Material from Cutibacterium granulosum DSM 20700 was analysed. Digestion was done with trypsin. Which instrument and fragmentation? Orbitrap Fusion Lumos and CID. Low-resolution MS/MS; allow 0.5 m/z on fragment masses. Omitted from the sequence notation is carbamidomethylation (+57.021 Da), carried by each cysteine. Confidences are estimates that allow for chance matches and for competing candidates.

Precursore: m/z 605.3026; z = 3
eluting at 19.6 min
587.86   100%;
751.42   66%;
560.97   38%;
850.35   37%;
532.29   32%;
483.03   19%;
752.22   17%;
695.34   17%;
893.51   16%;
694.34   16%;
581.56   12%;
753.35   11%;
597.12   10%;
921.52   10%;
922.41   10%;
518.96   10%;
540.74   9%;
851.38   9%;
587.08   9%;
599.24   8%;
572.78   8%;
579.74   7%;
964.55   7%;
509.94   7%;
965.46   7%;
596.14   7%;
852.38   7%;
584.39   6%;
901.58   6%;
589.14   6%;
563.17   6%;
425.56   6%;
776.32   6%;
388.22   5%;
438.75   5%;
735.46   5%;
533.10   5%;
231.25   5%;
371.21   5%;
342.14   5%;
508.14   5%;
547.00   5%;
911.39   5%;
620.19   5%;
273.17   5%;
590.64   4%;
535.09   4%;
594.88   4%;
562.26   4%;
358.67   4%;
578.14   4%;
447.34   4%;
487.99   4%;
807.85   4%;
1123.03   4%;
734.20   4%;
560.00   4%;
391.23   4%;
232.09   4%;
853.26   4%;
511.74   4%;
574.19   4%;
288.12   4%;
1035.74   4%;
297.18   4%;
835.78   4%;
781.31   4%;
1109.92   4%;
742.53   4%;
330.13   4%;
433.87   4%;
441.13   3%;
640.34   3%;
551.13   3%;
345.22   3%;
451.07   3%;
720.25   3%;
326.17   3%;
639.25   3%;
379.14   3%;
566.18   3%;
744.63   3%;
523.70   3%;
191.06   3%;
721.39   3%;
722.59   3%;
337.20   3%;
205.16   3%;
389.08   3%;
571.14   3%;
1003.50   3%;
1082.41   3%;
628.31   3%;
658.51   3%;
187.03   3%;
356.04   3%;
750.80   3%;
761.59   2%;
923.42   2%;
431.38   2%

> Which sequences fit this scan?
AKHPAM(ox)QLAVGGCMAQK - 0.99

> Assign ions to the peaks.
337.20 -> b3 | 483.03 -> b9++ | 532.29 -> b10++ | 560.97 -> b11++ | 581.56 -> y11++ or y16+++ | 694.34 -> y6 | 751.42 -> y7 | 850.35 -> y8 | 851.38 -> y8 iso1 | 893.51 -> b8 | 921.52 -> y9 | 964.55 -> b9

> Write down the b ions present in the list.
b3, b8, b9, b10 and b11.

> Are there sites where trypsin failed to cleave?
Yes, 1; the enzyme did not cut after K2.